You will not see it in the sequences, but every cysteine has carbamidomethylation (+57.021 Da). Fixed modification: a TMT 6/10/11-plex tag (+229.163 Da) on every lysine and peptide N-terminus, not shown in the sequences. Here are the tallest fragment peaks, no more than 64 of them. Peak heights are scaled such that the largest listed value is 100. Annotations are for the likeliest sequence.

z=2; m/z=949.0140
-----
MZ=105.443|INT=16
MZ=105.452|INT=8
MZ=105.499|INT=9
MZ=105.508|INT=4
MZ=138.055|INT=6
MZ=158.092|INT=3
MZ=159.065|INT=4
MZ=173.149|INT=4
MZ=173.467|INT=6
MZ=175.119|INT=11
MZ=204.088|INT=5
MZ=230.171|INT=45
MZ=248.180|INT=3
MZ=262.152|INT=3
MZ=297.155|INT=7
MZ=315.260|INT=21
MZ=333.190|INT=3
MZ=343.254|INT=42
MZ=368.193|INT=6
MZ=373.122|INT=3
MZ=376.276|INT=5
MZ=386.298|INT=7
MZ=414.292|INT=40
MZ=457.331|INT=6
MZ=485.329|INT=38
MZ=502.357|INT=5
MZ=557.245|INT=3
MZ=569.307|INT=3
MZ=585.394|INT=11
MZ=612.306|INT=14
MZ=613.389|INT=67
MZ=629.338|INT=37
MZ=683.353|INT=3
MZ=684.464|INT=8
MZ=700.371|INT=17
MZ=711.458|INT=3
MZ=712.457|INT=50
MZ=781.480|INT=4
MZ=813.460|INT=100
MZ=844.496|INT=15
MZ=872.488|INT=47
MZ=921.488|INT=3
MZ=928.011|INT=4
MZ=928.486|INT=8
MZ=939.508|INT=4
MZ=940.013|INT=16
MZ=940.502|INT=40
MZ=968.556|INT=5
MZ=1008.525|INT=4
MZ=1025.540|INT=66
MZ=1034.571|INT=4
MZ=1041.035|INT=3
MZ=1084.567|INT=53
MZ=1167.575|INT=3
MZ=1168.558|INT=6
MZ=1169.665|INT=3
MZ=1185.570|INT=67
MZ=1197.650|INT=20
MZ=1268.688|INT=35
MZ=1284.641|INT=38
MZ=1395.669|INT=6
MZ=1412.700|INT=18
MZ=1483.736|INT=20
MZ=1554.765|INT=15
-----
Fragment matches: y1-NH3 = 158.092 | y1 = 175.119 | intact tag = 230.171 | y2 = 262.152 | internal-PAQ = 297.155 | a1 = 315.260 | y3 = 333.190 | b1 = 343.254 | internal-APAQ = 368.193 | internal-CPD = 373.122 | a2 = 386.298 | b2 = 414.292 | a3 = 457.331 | b3 = 485.329 | a4 = 585.394 | y6-NH3 = 612.306 | b4 = 613.389 | y6 = 629.338 | y7-NH3 = 683.353 | a5 = 684.464 | y7 = 700.371 | b5 = 712.457 | y8 = 813.460 | a6 = 844.496 | b6 = 872.488 | y9 = 928.486 | precursor-H2O^2+ = 940.013 | precursor-NH3^2+ = 940.502 | y10 = 1025.540 | b8 = 1084.567 | a9 = 1169.665 | y11 = 1185.570 | b9 = 1197.650 | b10 = 1268.688 | y12 = 1284.641 | y13-NH3 = 1395.669 | y13 = 1412.700 | y14 = 1483.736 | y15 = 1554.765
Match: LAAQVCPDLAPAQASR
How sure: near certain, 99%
Modified residues: only the fixed ones
Formula: C78[13C]4H138N23[15N]O25S
Theoretical neutral mass: 1896.0090 Da
Error: +2.3 ppm
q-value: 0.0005
Source protein: AAA+ ATPase domain-containing protein (CHLRE_17g747247v5, A0A2K3CS49)
Protein positions: 761-776
Measured neutral mass: 1896.013 Da
Residues whose order the peaks leave open: P11-Q13

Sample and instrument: The sample comes from Chlamydomonas reinhardtii. The sample: material: extracellular vesicles from culture medium. Enzyme: trypsin. The peptide ions were fragmented by HCD; the mass spectrometer was Orbitrap Fusion.